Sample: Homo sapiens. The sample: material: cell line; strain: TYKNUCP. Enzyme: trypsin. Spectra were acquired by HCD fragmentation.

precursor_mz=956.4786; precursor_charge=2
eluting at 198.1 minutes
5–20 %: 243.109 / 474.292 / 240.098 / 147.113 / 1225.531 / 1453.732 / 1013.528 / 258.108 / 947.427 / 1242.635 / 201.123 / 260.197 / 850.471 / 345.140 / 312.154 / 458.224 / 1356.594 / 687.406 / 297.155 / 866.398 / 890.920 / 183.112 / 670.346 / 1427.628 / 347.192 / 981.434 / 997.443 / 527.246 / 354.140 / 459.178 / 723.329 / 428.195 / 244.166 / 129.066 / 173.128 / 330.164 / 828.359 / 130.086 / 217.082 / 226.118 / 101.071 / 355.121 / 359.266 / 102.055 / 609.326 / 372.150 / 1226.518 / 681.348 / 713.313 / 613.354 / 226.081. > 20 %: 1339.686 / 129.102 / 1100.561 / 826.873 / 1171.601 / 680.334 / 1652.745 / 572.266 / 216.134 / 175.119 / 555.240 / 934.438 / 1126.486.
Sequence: LSEQNPAASYYNVDVLK picked at isotope +1, high, 90%
Explained intensity: 61%
Backbone bonds with an ion: 14 of 16
Source protein: F-BAR domain only protein 2 (FCHO2, Q0JRZ9)
Organism: Homo sapiens
Order not shown by the fragments: L1-S2, N12-V13
Peak assignments: 1339.686 [y12+], 129.102 [y1-H2O+], 1100.561 [y9+], 1171.601 [y10+], 572.266 [b5+], 555.240 [b5-NH3+], 243.109 [internal QN], 474.292 [y4+], 240.098 [internal EQ-H2O], 147.113 [y1+], 1453.732 [y13+], 1013.528 [y8+], 258.108 [internal EQ], 1242.635 [y11+], 201.123 [b2+], 260.197 [y2+], 850.471 [y7+], 345.140 [internal SEQ], 312.154 [b3-H2O+], 458.224 [b4+], 687.406 [y6+], 890.920 [y16-NH3++], 183.112 [b2-H2O+], 670.346 [y12++], 354.140 [internal EQN-H2O], 723.329 [b7-NH3+], 173.128 [a2+], 330.164 [b3+], 130.086 [y1-NH3+], 217.082 [internal SE], 101.071 [immonium Q], 359.266 [y3+], 102.055 [immonium E], 372.150 [internal EQN]